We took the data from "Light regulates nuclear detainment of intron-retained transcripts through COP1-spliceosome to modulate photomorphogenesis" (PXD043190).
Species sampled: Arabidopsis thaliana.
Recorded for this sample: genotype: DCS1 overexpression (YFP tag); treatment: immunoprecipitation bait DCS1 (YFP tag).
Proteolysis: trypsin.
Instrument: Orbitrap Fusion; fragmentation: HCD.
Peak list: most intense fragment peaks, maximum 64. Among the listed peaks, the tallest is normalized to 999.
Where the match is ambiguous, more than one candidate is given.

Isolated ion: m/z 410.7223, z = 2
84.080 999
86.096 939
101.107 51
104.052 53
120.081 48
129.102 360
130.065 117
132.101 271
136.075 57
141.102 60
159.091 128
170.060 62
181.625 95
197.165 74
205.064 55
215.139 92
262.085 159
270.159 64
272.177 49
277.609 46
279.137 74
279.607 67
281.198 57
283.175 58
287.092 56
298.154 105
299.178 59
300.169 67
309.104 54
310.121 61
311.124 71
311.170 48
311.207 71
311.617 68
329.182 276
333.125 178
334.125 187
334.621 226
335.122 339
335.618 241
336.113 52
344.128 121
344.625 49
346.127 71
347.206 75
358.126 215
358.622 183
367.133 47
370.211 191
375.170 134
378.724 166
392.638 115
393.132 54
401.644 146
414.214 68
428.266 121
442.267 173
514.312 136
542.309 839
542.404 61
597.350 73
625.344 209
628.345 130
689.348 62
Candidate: KWLGGM[+15.9949]L, probability 85% or other, probability 15%
Chemical formula: C38H61N9O9S
Theoretical neutral mass: 819.4313 Da
Precursor mass error: -1.5 ppm
Bond coverage: 3 of 6
Source protein: Small ribosomal subunit protein uS2c (rps2, P56797)
Residues: 99-105
Protein's organism: Arabidopsis thaliana
Measured neutral mass: 819.430 Da
Peptide ends: one end was not made by the enzyme
Order not shown by the fragments: K1-L3
Fragment ions: immonium K-NH3 = 84.080, immonium L/I = 86.096, a1+ = 101.107, immonium M = 104.052, y1+ = 132.101, immonium W = 159.091, y2-CH4SO+ = 215.139, int GGM[+15.9949] = 262.085, y2+ = 279.137, b2-NH3+ = 298.154, y4-CH4SO+ = 329.182, y4-H2O+ = 375.170, precursor-CH4SO++ = 378.724, int WLGG = 414.214, b3+ = 428.266, y5-CH4SO+ = 442.267, a5+ = 514.312, b5+ = 542.309, b6-CH4SO+ = 625.344, y6-CH4SO+ = 628.345, b6+ = 689.348